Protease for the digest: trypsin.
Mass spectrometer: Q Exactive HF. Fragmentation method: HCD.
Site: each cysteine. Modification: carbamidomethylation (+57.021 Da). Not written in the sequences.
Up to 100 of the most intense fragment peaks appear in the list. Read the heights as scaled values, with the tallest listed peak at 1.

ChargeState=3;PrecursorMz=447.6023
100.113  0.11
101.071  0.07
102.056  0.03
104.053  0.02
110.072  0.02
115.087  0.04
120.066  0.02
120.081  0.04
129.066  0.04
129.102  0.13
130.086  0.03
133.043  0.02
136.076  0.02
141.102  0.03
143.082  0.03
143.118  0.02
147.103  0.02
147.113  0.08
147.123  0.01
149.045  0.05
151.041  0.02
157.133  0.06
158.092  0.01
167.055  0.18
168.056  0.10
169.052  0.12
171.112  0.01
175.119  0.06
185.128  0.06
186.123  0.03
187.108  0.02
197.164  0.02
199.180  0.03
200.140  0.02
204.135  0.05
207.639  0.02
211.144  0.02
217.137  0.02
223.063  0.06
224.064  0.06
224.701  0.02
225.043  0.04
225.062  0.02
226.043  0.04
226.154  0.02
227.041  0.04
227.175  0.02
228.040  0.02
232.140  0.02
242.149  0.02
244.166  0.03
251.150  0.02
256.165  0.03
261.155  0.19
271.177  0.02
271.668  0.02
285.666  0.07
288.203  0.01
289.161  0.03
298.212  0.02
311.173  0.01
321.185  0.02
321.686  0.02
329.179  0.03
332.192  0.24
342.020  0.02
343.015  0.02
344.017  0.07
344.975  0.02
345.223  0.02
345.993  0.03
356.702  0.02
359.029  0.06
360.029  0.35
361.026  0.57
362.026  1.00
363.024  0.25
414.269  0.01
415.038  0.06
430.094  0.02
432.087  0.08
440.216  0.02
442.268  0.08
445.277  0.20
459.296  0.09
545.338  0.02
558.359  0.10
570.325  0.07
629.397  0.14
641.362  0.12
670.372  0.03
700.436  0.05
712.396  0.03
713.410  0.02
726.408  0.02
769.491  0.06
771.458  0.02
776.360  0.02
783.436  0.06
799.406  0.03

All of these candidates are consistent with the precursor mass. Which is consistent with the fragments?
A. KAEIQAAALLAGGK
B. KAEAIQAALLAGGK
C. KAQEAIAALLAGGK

Option A: KAEIQAAALLAGGK. Matched b and y ion counts: 18 for A, 15 for B and 14 for C.

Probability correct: 0.99
Annotated peaks:
101.071	immonium Q
102.056	immonium E
129.102	y1-H2O
130.086	y1-NH3
147.113	y1
186.123	y2-H2O
187.108	y2-NH3
200.140	b2
204.135	y2
242.149	LAG internal
256.165	AAL internal
261.155	y3
285.666	b5++
298.212	ALL internal
311.173	b3-H2O
321.185	b6++
329.179	b3
332.192	y4
356.702	b7++
414.269	a4
442.268	b4
445.277	y5
558.359	y6
570.325	b5
629.397	y7
641.362	b6
700.436	y8
712.396	b7
783.436	b8